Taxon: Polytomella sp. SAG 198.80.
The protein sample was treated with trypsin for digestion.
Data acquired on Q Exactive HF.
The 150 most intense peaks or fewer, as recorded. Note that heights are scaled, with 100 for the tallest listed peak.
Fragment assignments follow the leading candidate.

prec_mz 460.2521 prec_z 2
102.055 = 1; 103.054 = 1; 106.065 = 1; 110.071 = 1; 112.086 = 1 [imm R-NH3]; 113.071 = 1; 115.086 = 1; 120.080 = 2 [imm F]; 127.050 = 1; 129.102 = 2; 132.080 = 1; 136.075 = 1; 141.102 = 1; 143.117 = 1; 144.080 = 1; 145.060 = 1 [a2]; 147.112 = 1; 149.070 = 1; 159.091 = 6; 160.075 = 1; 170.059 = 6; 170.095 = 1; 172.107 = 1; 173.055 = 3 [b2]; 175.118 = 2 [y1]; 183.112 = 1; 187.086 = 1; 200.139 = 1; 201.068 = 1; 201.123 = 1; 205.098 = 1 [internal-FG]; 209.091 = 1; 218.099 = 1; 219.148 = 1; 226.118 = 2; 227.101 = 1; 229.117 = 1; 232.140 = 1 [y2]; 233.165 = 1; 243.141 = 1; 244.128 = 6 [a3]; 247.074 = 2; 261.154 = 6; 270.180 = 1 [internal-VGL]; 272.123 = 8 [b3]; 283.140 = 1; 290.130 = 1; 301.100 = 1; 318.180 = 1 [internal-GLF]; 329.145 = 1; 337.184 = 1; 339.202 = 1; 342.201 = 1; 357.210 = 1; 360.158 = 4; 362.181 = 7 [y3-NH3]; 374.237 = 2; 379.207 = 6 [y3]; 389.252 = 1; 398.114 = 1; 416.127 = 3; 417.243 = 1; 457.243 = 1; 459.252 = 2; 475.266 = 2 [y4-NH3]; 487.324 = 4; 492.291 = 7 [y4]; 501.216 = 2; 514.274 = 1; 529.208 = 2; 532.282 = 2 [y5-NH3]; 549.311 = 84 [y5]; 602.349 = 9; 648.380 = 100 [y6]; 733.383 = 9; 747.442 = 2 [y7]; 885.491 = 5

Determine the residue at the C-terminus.
R = arginine.

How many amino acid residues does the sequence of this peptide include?
9 amino acid residues.

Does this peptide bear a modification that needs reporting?
Modifications to report: none.

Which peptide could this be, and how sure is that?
{"DGVVGLFGR": "99%"}

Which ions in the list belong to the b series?
b2 and b3.

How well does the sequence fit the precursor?
The error is -2.9 ppm relative to the theoretical m/z of 460.2534.

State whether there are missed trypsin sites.
None.